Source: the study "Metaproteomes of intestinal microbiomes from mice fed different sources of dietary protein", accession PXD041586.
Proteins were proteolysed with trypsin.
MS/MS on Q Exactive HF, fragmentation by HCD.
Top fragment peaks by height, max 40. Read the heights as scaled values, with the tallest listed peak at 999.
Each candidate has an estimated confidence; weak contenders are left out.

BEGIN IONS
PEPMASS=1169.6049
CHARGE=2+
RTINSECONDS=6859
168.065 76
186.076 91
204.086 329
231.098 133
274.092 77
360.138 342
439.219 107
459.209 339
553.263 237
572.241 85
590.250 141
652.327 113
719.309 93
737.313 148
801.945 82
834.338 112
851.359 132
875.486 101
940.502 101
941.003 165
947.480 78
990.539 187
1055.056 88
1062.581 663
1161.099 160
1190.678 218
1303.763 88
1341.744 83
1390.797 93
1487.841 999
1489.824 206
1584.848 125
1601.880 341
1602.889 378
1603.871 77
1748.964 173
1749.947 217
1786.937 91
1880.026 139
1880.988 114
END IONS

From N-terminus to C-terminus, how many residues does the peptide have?
Number of residues: 20.

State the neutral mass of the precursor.
2337.195 Da [(m/z − 1.00728) × 2].

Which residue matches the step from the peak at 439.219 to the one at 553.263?
Gap 114.044: asparagine (N), residue mass 114.043.

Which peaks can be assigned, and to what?
- 231.098: b2
- 360.138: b3
- 439.219: y3
- 459.209: b4
- 553.263: y4
- 572.241: b5-H2O
- 590.250: b5
- 652.327: y5
- 719.309: b6-H2O
- 737.313: b6
- 834.338: b7-NH3
- 851.359: b7
- 940.502: y16++
- 941.003: y16++ M+1
- 1062.581: y9
- 1161.099: p-NH3++
- 1190.678: y10
- 1303.763: y11
- 1390.797: y12
- 1487.841: y13
- 1584.848: y14-NH3
- 1601.880: y14
- 1602.889: y14 M+1
- 1748.964: y15

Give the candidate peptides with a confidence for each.
TEEVMFNPSLKPLSLVNYEK (prob. 0.99)

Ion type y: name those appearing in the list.
y3, y4, y5, y9, y10, y11, y12, y13, y14, y15 and y16.

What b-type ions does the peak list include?
b2, b3, b4, b5, b6 and b7.

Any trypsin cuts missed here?
No site was missed.

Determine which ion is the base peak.
The ion y13 accounts for m/z 1487.841: the last 13 residues (PSLKPLSLVNYEK), charge 1+.